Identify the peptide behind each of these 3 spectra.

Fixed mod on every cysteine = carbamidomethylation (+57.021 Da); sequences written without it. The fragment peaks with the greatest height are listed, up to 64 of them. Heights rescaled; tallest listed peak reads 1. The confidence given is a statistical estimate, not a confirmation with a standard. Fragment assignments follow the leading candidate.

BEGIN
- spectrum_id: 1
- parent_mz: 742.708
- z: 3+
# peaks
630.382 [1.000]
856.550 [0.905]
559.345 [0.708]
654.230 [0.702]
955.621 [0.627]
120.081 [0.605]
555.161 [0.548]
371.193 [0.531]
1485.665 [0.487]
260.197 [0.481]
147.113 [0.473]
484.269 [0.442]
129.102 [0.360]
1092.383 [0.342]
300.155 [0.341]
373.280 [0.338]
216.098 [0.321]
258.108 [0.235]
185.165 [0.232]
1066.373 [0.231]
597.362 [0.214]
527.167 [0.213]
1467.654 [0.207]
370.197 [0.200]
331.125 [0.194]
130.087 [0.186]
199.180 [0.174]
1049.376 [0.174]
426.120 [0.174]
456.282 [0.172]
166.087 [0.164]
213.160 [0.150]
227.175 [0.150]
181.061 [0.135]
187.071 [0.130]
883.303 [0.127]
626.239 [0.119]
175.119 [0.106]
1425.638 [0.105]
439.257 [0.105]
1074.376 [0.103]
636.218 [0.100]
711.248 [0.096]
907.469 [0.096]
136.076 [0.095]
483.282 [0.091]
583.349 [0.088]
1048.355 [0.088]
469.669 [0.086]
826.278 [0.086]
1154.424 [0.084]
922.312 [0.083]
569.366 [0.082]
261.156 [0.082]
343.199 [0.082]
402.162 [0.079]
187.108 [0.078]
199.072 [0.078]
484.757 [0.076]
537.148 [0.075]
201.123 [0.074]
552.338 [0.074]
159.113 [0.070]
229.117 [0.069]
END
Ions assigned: y1 +K 147.113, y2 +L 260.197, y3 +L 373.280, y5 +GE 559.345, y6 +A 630.382, y8 +IL 856.550, y9 +V 955.621, b2 +SQ 216.098, b3 +D 331.125, b4 +A 402.162, b5 +E[Cation:Al] 555.161, b6 +V 654.230, b7 +G 711.248, b8 +D 826.278, b9 +G 883.303, y1-H2O 129.102, y1-NH3 130.087, b2-NH3 199.072, b5-H2O 537.148, b6-H2O 636.218, b12-H2O 1154.424, a5 527.167, a6 626.239, internal-SV-CO 159.113, internal-VI-CO 185.165, internal-DA 187.071, internal-SV 187.108, internal-IL-CO 199.180, internal-VI 213.160, internal-IL 227.175, internal-AGE 258.108, internal-GEL 300.155, internal-LAGE 371.193
Leading candidate: SQDAEVGDGTTSVVILAGELLK with an aluminium ion in place of three protons (+23.958 Da) (unlocalised)
Estimated confidence: fairly high, 90%

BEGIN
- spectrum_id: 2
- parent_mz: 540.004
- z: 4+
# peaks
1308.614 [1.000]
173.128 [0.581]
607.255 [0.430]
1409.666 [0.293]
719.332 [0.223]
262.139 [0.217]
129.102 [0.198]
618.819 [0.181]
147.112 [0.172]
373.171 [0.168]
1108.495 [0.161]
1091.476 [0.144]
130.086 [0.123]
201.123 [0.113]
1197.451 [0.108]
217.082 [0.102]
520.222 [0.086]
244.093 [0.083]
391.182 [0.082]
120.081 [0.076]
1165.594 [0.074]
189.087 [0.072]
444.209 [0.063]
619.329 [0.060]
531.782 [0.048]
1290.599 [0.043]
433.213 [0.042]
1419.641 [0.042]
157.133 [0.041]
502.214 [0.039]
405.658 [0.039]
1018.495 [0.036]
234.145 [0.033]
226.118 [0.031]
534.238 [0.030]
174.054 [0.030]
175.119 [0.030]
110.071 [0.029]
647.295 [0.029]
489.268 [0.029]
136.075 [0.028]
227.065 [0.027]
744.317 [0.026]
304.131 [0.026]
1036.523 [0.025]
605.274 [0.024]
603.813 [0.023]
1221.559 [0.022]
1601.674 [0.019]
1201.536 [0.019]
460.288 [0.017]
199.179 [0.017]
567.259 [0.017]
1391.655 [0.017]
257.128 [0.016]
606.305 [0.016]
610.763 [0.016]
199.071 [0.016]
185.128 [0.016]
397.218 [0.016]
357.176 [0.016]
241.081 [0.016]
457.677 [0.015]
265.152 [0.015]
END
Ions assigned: y1 +K 147.112, y2 +D 262.139, y3 +E 391.182, y4 +E 520.222, y5 +S 607.255, y5^2 304.131, y13^2 744.317, b2 +SL 201.123, b4 +QD 444.209, b12 1308.614, y1-H2O 129.102, y1-NH3 130.086, y3-H2O 373.171, y4-H2O 502.214, b12-H2O 1290.599, b13-H2O 1419.641, a2 173.128, internal-IA-CO 157.133, internal-IA 185.128, internal-SE-CO 189.087, internal-SE-H2O 199.071, internal-SE 217.082, internal-QD 244.093, internal-LQD 357.176
Leading candidate: SLQDIIAILGMDELSEEDK + a calcium ion in place of two protons (+37.947 Da) (site open)
Estimated confidence: fairly high, 90%

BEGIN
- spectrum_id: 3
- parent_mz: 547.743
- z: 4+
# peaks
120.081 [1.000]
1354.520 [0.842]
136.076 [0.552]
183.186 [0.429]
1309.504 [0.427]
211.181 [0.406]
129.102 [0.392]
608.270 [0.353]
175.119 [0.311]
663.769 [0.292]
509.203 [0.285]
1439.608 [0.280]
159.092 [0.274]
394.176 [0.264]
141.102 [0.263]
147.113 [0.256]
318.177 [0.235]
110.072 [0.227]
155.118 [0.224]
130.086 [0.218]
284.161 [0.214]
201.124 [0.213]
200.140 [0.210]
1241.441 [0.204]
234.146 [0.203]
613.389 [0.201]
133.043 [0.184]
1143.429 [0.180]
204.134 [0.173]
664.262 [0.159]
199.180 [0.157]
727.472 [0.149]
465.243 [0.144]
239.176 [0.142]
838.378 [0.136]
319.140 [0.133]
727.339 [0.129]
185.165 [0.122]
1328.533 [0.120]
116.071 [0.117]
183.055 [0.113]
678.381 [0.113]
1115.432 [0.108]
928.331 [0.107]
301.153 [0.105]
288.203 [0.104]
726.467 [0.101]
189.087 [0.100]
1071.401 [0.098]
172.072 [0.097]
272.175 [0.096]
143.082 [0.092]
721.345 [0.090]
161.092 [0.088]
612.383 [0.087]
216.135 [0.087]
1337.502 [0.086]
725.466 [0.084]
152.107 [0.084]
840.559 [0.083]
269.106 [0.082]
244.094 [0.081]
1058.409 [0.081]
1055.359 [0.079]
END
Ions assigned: y1 +K 147.113, y2 +S 234.146, y3 +C 394.176, y4 +D 509.203, y5 +V 608.270, b7 928.331, b10 +GTG 1143.429, b12 +PN 1354.520, y1-H2O 129.102, y1-NH3 130.086, y2-H2O 216.135, b12-NH3 1337.502, a2 272.175, a10 1115.432, F immonium 120.081, C(cam) immonium 133.043, W immonium 159.092
Leading candidate: IWCFGPEGTGPNILVDCSK + a calcium ion in place of two protons (+37.947 Da) (site open)
Estimated confidence: fairly high, 90%

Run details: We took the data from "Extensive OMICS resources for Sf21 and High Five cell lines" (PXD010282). The study's record names Spodoptera frugiperda and Trichoplusia ni. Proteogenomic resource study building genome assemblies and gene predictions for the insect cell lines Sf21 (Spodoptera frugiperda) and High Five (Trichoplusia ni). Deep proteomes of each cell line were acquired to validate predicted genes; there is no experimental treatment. Proteolysis: trypsin. Peaks come from MaxQuant's processed lists, in which most multiply charged fragments are given as 1+.